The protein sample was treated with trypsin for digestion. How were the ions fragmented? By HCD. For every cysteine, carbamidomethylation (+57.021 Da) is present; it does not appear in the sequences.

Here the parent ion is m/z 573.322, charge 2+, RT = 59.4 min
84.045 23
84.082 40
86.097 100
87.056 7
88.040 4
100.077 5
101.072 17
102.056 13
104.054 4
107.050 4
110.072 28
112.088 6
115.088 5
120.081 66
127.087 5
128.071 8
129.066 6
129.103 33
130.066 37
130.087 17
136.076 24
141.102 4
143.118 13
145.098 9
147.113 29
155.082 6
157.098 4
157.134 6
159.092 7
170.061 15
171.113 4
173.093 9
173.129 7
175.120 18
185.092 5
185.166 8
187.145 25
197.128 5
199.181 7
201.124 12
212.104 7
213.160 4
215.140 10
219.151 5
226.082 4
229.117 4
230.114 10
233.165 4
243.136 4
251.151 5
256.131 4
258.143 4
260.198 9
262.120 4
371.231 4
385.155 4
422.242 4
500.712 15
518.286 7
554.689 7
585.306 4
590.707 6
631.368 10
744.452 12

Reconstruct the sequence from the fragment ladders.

The precursor, m/z 573.322 with charge state 2+, has neutral mass 1144.629 Da.

We read the y series from the C-terminus, starting from water plus a proton (19.018):
y1 147.113: +128.095 = K
y2 260.198: +113.085 = L/I
y4 518.286: +258.088 = a gap consistent with E + E
y5 631.368: +113.082 = L/I
y6 744.452: +113.084 = L/I
Step from the last y ion to MH+: 401.18 = a gap that this step does not resolve

Partial sequence: <401.18>LL<258.088>LK. Read L as L or I.

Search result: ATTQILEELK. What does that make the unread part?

401.18 = ATTQ (calculated 401.191)
258.088 = EE (calculated 258.085)
The peptide's calculated mass is 1144.634 Da.

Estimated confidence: near certain
Assignments: immonium E-H2O 84.045, immonium K-NH3 84.082, immonium L/I 86.097, immonium Q 101.072, immonium E 102.056, y1-H2O 129.103, y1-NH3 130.087, a2 145.098, y1 147.113, b2-H2O 155.082, b2 173.093, b3-H2O 256.131, y2 260.198, y3-H2O 371.231, y4 518.286, y5 631.368, y6 744.452